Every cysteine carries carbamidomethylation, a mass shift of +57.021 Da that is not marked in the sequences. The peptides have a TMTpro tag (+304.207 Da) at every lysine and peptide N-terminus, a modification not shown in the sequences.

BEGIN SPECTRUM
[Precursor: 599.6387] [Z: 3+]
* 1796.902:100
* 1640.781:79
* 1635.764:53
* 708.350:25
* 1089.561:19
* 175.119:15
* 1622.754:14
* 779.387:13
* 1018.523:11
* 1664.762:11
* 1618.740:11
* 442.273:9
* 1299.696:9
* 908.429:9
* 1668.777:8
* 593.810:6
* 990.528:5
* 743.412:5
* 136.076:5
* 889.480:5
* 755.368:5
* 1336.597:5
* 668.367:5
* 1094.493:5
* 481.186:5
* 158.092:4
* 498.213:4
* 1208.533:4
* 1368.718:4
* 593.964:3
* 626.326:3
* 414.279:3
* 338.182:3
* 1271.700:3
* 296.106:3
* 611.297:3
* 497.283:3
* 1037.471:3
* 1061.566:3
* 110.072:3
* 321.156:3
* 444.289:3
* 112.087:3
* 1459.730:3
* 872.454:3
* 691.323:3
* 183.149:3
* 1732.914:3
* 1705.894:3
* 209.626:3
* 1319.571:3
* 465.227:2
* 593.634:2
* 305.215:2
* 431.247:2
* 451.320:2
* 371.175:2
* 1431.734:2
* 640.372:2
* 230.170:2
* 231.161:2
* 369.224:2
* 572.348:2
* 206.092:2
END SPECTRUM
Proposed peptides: {"RQNGEEAPICYR": 0.99}
Mods: only the fixed ones; Calculated monoisotopic mass: 1795.8960 Da; Bonds covered: 11 of 11; Source protein: LOW QUALITY PROTEIN: lamin-A (LOC103057051, A0A9F5INU0); Measured neutral mass: 1795.894 Da
Annotated peaks: 112.087 (immonium R-NH3), 136.076 (immonium Y), 158.092 (y1-NH3), 175.119 (y1), 231.161 (b1 2+), 305.215 (whole tag), 321.156 (y2-NH3), 338.182 (y2), 371.175 (int(PIC)), 481.186 (y3-NH3), 498.213 (y3), 572.348 (b2-NH3), 593.634 (precursor-H2O 3+), 593.810 (b8 2+), 593.964 (precursor-NH3 3+), 611.297 (y4), 691.323 (y5-NH3), 708.350 (y5), 743.412 (b4-NH3), 779.387 (y6), 872.454 (b5-NH3), 889.480 (b5), 908.429 (y7), 990.528 (a6), 1018.523 (b6), 1037.471 (y8), 1061.566 (a7), 1089.561 (b7), 1094.493 (y9), 1208.533 (y10), 1271.700 (a9), 1299.696 (b9), 1319.571 (y11-NH3), 1336.597 (y11), 1431.734 (a10), 1459.730 (b10), 1796.902 (precursor)

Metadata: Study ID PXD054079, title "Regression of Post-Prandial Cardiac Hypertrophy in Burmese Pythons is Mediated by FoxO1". The sample is from Python bivittatus. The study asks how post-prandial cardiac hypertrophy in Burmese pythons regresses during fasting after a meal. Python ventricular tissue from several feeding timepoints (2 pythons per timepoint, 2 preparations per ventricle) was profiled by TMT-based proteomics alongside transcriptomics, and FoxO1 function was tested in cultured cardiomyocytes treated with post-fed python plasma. Experimental condition: material: heart ventricle tissue; mixed: pooled feeding timepoints (TMT multiplex). Protease: trypsin. MS/MS acquired on Q Exactive HF-X. Where isotope peaks gave a fragment's charge, it was converted to its singly charged m/z.